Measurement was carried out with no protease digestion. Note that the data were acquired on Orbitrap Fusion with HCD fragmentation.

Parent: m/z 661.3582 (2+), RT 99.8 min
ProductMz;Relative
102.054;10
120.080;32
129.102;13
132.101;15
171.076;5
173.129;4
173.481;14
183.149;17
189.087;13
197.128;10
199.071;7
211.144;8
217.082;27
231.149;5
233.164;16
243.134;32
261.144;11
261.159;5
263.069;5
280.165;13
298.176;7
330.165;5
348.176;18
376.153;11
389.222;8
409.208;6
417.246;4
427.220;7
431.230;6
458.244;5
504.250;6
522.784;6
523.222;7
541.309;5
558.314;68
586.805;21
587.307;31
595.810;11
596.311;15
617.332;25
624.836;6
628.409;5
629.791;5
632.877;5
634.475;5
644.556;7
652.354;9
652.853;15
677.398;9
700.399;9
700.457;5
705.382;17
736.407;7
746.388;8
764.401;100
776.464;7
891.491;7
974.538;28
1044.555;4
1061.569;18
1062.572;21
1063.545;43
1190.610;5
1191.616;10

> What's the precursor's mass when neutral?
Evaluating 2 × (m/z − 1.00728) gives 1320.702 Da.

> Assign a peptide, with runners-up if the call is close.
KLM[+15.9949]DLFPLSEL
Confidence in the match: 99%

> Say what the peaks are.
102.054 E immonium | 120.080 F immonium | 132.101 y1 | 183.149 internal PL-CO | 189.087 internal SE-CO | 199.071 internal SE-H2O | 211.144 internal PL | 217.082 internal SE | 243.134 y2-H2O | 261.144 y2 | 263.069 internal M[+15.9949]D | 280.165 internal PLS-H2O | 298.176 internal PLS | 330.165 y3-H2O | 348.176 y3 | 376.153 internal LM[+15.9949]D | 389.222 b3 | 427.220 internal PLSE | 431.230 b7 2+ | 504.250 b4 | 523.222 internal M[+15.9949]DLF | 558.314 y5 | 586.805 b10-H2O 2+ | 595.810 b10 2+ | 596.311 b10 2+ 13C | 617.332 b5 | 652.354 p-H2O 2+ | 652.853 p-H2O 2+ 13C | 700.399 b6-CH4SO | 705.382 y6 | 736.407 a6 | 746.388 b6-H2O | 764.401 b6 | 974.538 b8 | 1061.569 b9 | 1062.572 b9 13C | 1190.610 b10
Probably co-isolated: FLGDDVFLREL, charge 2, m/z 662.35; its peaks: 261.159 b2 | 417.246 y3 | 677.398 y5 | 776.464 y6 | 891.491 y7 | 1063.545 y9